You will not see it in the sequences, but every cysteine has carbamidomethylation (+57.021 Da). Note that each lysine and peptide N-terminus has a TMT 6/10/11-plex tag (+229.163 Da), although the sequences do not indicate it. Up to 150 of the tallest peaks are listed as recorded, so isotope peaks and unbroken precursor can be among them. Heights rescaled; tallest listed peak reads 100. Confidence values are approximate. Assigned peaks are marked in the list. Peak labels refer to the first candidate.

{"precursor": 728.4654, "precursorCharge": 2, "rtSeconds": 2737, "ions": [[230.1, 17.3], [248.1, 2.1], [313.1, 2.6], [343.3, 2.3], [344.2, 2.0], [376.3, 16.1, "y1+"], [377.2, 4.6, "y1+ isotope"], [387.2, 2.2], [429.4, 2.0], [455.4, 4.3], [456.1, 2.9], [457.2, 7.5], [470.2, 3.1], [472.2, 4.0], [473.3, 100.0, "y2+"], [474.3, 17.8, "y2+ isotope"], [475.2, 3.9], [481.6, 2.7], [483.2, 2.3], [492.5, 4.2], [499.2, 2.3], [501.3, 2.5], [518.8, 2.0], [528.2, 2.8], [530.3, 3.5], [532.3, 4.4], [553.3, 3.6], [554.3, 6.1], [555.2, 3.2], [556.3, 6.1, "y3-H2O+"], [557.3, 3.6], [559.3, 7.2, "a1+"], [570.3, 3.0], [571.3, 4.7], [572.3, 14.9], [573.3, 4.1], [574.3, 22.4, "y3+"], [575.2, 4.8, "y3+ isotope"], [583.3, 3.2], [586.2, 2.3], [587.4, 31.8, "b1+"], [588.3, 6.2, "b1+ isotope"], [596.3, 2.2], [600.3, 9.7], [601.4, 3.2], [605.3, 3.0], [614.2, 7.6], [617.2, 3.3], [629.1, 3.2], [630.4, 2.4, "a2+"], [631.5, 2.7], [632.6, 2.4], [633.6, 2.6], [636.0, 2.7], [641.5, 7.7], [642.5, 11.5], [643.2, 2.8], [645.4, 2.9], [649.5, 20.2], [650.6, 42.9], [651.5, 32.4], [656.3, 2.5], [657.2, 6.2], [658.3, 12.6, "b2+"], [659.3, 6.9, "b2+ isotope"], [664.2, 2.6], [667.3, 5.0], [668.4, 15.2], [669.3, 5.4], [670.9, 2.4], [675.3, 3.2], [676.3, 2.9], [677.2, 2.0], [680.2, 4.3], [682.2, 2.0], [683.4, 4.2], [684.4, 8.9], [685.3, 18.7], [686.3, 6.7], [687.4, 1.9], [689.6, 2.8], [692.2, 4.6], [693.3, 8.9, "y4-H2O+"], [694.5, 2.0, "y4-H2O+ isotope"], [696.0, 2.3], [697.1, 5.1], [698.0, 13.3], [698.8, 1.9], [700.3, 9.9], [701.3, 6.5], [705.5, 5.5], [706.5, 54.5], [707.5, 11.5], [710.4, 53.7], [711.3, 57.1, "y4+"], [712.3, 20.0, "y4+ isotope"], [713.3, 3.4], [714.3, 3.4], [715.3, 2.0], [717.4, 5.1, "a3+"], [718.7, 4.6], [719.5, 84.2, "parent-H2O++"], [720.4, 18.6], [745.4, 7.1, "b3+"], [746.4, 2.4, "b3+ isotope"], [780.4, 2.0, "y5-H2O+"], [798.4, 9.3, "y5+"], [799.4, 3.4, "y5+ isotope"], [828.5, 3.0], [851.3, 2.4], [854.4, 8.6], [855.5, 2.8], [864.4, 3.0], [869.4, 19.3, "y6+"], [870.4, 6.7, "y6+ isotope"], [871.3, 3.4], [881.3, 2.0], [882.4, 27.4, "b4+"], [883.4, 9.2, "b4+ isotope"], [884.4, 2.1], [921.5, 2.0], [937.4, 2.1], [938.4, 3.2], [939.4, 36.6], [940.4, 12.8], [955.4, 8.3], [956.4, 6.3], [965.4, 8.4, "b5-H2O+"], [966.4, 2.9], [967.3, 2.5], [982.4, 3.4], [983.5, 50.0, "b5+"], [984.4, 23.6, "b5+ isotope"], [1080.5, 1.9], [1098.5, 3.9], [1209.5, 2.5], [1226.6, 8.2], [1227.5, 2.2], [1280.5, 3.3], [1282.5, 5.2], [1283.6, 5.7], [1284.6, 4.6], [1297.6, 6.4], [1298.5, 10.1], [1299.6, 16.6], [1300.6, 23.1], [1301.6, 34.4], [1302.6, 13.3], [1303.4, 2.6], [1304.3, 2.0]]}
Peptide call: KASHTPK, probability 99%
Formula: C57[13C]12H117N14[15N]3O16
Calculated mass: 1454.9178 Da
Explained intensity: 41%
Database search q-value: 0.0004
From protein: Ribosomal L1 domain-containing protein 1 (RSL1D1, O76021)
Position in protein: 472-478
Taxon: Homo sapiens
Residues whose order the peaks leave open: none

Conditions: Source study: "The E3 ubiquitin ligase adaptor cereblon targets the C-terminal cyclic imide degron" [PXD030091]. Species in the dataset: Homo sapiens and Bos taurus. S-trap cleanup and on-trap trypsin digestion (47 °C, 1 h); TMT isobaric labelling quenched with Tris; high-pH reversed-phase fractionation quenched with formic acid; LC-MS/MS on Orbitrap Fusion Lumos. Sample details: strain: MM.1S; material: cells. The protease here was trypsin. Note that the data were acquired on Orbitrap Fusion Lumos with CID fragmentation. MS2 resolution: low (0.5 m/z tolerance).